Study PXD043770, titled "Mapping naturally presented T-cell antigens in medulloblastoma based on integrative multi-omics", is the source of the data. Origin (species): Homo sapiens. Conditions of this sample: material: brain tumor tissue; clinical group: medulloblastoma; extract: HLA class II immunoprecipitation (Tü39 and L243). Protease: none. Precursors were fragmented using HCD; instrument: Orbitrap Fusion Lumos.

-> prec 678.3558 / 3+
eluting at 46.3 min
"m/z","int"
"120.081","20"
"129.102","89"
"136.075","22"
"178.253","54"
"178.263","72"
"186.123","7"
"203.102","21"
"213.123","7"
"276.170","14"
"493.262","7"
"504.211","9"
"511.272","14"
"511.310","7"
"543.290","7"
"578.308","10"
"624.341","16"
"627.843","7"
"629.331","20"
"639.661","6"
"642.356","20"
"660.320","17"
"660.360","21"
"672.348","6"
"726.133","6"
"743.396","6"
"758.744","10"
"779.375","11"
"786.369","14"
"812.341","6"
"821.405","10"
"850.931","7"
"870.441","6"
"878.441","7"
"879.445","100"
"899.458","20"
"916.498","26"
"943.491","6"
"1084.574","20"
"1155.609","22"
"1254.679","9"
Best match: FKGSEMVVAGKLQDRGPDV
Match probability: 0.99
Modified residues: none; Formula: C88H145N25O28S; Monoisotopic mass: 2032.0412 Da; Bond coverage: 9 of 18; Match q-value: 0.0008
Labelled peaks: Imm-F = 120.081 | b2 = 276.170 | y5 = 543.290 | y11^2 = 578.308 | b12^2 = 624.341 | y12^2 = 627.843 | y18^3 = 629.331 | prec-H2O^3 = 672.348 | b7 = 779.375 | y7 = 786.369 | y16^2 = 850.931 | y17-H2O^2 = 870.441 | b8 = 878.441 | y17^2 = 879.445 | y8 = 899.458 | y18^2 = 943.491 | y10 = 1084.574 | y11 = 1155.609 | y12 = 1254.679